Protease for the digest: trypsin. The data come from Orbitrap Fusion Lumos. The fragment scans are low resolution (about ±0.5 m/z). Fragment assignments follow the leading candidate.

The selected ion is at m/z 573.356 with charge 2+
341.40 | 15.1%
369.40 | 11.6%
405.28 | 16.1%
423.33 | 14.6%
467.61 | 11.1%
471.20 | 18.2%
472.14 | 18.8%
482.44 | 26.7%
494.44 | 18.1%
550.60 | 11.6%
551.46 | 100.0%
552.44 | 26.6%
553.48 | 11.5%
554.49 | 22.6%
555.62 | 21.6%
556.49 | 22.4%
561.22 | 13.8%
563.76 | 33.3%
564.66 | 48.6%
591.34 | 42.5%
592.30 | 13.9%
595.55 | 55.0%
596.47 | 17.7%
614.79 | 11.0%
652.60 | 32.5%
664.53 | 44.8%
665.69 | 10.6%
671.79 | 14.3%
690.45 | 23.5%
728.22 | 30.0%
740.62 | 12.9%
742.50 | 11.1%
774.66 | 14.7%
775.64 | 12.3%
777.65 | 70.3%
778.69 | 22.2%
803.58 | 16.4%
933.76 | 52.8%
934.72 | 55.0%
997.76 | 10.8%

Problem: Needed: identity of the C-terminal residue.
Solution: It is arginine (R).

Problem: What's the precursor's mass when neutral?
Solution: From (m/z − 1.00728) × 2 we get 1144.697 Da.

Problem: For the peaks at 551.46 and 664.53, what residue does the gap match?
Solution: Between the peaks lies a gap of 113.07, matching leucine or isoleucine (L/I), for which the residue mass is 113.08.

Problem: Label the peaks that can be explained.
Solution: 423.33 y3 | 494.44 y4 | 551.46 y5 | 664.53 y6 | 777.65 y7 | 933.76 y9 | 467.61 y9²⁺ | 369.40 b4 | 482.44 b5 | 595.55 b6 | 652.60 b7 | 341.40 a4 | 564.66 parent-H2O²⁺ | 552.44 y5 M+1 | 596.47 b6 M+1 | 665.69 y6 M+1 | 778.69 y7 M+1

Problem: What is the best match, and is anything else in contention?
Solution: VLGVLLGATFR
Confidence in the match: 99%

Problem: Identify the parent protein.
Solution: MPN domain-containing protein (SELMODRAFT_174670, D8RVI1), residues 43 to 53.